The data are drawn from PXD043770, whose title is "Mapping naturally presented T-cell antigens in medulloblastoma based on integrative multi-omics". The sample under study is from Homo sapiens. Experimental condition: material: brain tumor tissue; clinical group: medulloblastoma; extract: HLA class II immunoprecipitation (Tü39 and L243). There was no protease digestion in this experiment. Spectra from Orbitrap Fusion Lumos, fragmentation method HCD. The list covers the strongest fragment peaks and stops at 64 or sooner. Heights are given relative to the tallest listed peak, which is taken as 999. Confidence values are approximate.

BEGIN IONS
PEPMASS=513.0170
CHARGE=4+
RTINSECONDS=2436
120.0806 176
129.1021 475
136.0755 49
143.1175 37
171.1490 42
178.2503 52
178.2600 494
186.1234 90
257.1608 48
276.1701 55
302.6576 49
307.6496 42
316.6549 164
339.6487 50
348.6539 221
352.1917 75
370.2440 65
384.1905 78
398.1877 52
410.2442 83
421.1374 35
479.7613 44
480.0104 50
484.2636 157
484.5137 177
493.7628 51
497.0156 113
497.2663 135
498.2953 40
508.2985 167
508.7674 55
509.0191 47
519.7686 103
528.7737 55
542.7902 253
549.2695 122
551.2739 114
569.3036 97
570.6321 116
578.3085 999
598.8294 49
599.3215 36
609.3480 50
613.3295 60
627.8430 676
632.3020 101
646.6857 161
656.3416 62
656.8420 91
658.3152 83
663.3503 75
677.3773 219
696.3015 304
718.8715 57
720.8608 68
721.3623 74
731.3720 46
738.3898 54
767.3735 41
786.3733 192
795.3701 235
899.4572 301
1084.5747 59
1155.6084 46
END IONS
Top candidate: FKGSEM(ox)VVAGKLQDRGPDV (confident, 99%)
PTMs: oxidation on M6
Error: +1.4 ppm
Explained intensity: 57%
Cleavages seen: 9 of 18
Protein match: Inter-alpha-trypsin inhibitor heavy chain H4 (ITIH4, Q14624)
Taxon: Homo sapiens
Precursor neutral mass: 2048.039 Da
Fragment annotation: 120.0806 imm. F, 186.1234 internal-KG, 257.1608 internal-AGK, 276.1701 b2, 339.6487 b6-18^2, 348.6539 b6^2, 370.2440 internal-KLQ, 398.1877 b7^2, 421.1374 internal-GSEM(ox), 497.0156 precursor-64^4, 497.2663 precursor-64^4 13C, 542.7902 y10^2, 549.2695 b5, 569.3036 y11-18^2, 578.3085 y11^2, 627.8430 y12^2, 632.3020 b6-64, 658.3152 y6, 677.3773 y13^2, 696.3015 b6, 731.3720 b7-64, 767.3735 a7, 786.3733 y7, 795.3701 b7, 899.4572 y8, 1084.5747 y10, 1155.6084 y11